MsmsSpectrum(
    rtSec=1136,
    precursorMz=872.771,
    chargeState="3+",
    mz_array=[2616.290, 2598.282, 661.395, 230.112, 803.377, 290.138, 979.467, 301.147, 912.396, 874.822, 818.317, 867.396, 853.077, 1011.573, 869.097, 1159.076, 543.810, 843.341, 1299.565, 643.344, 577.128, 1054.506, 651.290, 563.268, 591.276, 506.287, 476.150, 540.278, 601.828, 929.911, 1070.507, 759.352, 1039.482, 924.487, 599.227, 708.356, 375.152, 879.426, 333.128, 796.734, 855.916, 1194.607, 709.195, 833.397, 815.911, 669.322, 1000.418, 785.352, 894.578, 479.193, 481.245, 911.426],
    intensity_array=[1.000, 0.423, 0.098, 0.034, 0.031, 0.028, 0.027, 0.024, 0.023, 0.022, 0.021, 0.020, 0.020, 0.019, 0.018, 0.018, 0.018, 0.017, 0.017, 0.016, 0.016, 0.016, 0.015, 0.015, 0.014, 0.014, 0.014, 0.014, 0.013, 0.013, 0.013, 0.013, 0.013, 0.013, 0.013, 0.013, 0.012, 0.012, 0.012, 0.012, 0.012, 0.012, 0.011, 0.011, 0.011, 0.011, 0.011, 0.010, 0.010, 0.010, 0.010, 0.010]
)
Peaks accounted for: 661.395 = y5, 1011.573 = y8 +NHV, 506.287 = y8++, 230.112 = b2 +QT, 301.147 = b3 +A, 1070.507 = b9, 803.377 = b14++, 759.352 = b13-NH3++, 2616.290 = p
Proposed peptide: QTAPLC(cam)HVYYVSDANHVPYLLR (prob. 0.60)
Observed mass: 2615.291 Da

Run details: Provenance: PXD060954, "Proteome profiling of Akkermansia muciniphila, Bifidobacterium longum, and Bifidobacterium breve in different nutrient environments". Biological source: Akkermansia muciniphila ATCC BAA-835. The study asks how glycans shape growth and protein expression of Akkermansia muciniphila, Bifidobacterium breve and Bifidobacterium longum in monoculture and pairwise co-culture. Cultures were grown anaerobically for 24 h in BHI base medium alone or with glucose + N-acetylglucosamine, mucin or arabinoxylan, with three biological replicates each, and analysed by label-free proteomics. Conditions of this sample: strain: ATCC BAA-835; treatment: monoculture; medium: BHI base medium; material: cell pellet; time: 24 h. Protein cleavage by trypsin. Mass spectrometer used: timsTOF Pro.